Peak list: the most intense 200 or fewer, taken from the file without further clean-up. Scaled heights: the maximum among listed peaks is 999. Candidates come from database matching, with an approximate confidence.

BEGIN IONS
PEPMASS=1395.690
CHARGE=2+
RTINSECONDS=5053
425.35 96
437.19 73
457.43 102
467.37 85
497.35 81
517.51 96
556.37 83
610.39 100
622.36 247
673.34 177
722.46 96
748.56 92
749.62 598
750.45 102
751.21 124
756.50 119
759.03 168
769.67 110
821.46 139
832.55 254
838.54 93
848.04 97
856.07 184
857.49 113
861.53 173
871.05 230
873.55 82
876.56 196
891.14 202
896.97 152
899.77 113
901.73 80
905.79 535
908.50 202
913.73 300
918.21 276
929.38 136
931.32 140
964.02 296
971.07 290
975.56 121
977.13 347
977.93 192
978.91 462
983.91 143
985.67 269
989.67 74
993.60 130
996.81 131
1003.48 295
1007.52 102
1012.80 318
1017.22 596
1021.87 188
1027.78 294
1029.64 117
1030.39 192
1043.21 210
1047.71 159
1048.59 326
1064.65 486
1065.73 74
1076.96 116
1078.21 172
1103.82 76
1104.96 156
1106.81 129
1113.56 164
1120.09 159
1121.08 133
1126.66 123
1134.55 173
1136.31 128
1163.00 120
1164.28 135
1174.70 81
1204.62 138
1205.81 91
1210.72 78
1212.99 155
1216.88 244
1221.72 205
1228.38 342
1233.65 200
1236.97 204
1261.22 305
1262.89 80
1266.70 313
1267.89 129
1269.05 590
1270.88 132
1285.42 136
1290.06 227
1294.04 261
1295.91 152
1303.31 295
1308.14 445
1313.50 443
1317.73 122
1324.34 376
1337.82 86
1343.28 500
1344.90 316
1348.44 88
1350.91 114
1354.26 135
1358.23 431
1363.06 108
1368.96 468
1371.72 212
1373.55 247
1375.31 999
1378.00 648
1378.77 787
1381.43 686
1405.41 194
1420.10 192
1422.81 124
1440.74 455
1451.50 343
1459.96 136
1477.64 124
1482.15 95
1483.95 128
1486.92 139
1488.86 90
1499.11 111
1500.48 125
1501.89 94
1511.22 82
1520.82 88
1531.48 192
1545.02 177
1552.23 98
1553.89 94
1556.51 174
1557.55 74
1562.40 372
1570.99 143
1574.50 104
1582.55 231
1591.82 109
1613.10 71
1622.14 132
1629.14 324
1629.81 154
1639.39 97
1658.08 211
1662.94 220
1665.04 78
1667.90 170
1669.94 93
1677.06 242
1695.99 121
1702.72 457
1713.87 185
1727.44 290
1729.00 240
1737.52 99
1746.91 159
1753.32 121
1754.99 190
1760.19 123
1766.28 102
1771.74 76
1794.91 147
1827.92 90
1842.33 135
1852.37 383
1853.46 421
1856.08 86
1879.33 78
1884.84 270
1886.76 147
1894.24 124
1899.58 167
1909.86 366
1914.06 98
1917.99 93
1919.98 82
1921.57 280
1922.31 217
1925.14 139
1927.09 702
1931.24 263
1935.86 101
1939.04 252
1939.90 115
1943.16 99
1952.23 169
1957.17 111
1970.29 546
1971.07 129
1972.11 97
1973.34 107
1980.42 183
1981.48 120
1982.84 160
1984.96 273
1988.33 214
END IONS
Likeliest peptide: [+57.0215]-VISWYDNESGYSNRVVDLAAYIAK - speculative
Marked peaks: y7 (749.62); y7 iso1 (750.45); b6 (821.46); b8-NH3 (1047.71); b8 (1064.65); b8 iso1 (1065.73); b9-NH3 (1134.55); y22²⁺ (1261.22); b11 (1371.72); y13 (1420.10); b12-H2O (1440.74); b14 (1729.00); b15 (1827.92); y17 (1856.08); b16 (1927.09); y18 (1970.29)

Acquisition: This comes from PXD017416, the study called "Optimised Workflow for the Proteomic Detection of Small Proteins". The sample was prepared from Bacillus subtilis subsp. subtilis str. 168. The protein sample was treated with trypsin for digestion. The fragmentation method was CID. MS2 resolution: low (0.5 m/z tolerance).